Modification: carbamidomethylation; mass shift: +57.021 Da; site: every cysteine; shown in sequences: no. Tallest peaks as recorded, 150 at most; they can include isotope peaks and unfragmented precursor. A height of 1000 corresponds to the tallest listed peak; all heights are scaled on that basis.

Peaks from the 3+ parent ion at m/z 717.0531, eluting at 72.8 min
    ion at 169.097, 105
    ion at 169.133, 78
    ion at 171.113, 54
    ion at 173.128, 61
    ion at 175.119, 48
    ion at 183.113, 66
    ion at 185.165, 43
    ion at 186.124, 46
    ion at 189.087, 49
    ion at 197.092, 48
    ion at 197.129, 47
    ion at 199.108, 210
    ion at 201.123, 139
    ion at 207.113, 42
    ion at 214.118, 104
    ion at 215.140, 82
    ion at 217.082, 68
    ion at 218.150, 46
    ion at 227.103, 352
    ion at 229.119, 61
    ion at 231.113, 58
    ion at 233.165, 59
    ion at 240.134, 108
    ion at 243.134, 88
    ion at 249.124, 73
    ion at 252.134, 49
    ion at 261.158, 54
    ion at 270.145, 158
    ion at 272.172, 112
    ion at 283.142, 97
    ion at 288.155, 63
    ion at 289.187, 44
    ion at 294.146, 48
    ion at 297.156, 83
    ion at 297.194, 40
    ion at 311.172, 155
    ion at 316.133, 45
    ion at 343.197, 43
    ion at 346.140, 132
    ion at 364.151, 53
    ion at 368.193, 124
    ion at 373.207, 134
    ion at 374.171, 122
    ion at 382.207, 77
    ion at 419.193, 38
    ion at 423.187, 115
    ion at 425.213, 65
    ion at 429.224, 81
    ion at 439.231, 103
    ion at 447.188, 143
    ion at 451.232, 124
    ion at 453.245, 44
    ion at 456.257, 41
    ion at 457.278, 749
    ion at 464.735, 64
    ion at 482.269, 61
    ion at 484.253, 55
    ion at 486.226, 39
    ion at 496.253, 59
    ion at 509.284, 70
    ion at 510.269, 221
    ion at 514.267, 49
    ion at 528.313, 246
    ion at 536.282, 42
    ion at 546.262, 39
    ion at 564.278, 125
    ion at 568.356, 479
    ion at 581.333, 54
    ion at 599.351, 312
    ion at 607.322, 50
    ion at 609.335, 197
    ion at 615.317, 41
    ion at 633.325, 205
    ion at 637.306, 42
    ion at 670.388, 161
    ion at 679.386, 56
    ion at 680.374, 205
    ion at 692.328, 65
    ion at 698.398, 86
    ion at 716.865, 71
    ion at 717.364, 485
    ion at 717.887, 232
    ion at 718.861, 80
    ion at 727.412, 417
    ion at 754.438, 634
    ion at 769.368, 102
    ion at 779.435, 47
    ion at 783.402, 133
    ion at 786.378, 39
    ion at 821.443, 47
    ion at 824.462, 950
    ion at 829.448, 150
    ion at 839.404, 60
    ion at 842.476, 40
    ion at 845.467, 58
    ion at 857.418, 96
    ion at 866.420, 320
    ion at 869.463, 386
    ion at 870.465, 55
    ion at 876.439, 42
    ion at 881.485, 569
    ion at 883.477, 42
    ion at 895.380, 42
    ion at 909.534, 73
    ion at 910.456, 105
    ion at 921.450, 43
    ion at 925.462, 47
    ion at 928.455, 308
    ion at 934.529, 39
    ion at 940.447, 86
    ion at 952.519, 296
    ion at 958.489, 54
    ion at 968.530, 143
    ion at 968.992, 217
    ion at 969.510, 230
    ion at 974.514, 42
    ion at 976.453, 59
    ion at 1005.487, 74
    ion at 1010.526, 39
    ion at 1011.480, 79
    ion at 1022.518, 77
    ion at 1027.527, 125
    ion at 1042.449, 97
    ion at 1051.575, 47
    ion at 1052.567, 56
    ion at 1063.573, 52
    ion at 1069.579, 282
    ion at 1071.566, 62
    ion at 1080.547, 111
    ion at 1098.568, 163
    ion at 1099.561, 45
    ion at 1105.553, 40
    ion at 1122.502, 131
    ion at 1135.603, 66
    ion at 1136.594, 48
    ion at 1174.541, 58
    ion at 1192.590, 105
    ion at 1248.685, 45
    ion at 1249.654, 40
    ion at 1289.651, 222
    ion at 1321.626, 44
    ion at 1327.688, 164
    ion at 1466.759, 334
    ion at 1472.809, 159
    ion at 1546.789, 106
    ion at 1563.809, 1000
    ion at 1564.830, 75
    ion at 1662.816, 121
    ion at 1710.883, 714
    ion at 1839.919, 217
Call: LSSMPVGGGAAVAVAGPGAAAPAAAK, high
Chemical formula: C93H157N27O29S; Monoisotopic mass: 2148.1361 Da; Precursor mass error: +0.6 ppm; Intensity explained: 30%; Backbone bonds with an ion: 19 of 25; From protein: Large ribosomal subunit protein P2 (g.12760, A0A1B6FRZ5)
Assignments:
173.128 → a2
183.113 → b2-H2O
201.123 → b2
214.118 → internal-VGG
218.150 → y2
240.134 → internal-AAP
270.145 → b3-H2O
283.142 → internal-AGPG
288.155 → b3
289.187 → y3
297.156 → internal-PGAA
311.172 → internal-PVGG
316.133 → internal-SMP
343.197 → y4-NH3
368.193 → internal-PVGGG
419.193 → b4
439.231 → internal-PVGGGA
457.278 → y5
528.313 → y6
599.351 → y7
615.317 → b6
670.388 → y8
727.412 → y9
786.378 → b9
824.462 → y10
839.404 → b10-H2O
857.418 → b10
881.485 → y11
928.455 → b11
952.519 → y12
1027.527 → b12
1080.547 → b13-H2O
1098.568 → b13
Likely co-fragmented peptide: DTFTVDWPAKPR, charge 2, m/z 716.87; its peaks: y1 175.119, b2 217.082, y2 272.172, b3 364.151, y5 568.356, y6 754.438, y7 869.463, y8 968.530, y9 1069.579

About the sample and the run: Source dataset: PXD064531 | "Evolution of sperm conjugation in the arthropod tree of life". Sample conditions: organism: Cuerna striata; material: spermatostyles (pooled from several males); extract: SDS-PAGE gel slice, in-gel tryptic digest; fraction: gel slice 4. The sample was digested using trypsin. Spectra from Orbitrap Fusion Lumos.